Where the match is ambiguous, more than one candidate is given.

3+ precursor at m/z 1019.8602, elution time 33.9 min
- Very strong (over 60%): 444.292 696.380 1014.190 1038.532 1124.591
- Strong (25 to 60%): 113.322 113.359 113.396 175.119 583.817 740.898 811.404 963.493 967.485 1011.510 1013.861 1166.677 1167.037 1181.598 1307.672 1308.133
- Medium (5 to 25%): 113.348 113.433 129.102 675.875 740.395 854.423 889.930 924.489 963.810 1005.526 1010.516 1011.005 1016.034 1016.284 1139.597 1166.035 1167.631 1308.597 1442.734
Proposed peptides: {"LGPEEITRDIPNAGDEALKNLDHDGVIR": "probable, 90%"}
Molecular formula: C130H213N39O46
Calculated monoisotopic mass: 3056.5527 Da
Error: +2.0 ppm
Intensity explained: 52%
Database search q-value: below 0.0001
From protein: DNA-directed RNA polymerase subunit beta (rpoB, B2UQY2)
Location: 793-820
Organism: Akkermansia muciniphila
Annotated peaks:
1014.19,precursor-NH3 3+
696.38,y6
1038.53,y9
1124.59,b10
444.29,y4
1011.51,b9
1181.60,b22 2+
1013.86,precursor-H2O 3+
967.49,y18 2+
811.40,y7
583.82,y10 2+
175.12,y1
924.49,y8
675.88,y12 2+
889.93,b17 2+
1010.52,b19 2+

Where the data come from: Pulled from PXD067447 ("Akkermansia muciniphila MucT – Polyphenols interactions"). The biological material was derived from Akkermansia muciniphila ATCC BAA-835. Experimental condition: strain: MucT (ATCC BAA-835); material: cells; medium: basal medium; treatment: vehicle control; time: 12 h. The protease here was trypsin. Spectra were acquired by HCD fragmentation; the instrument was Orbitrap Exploris 480.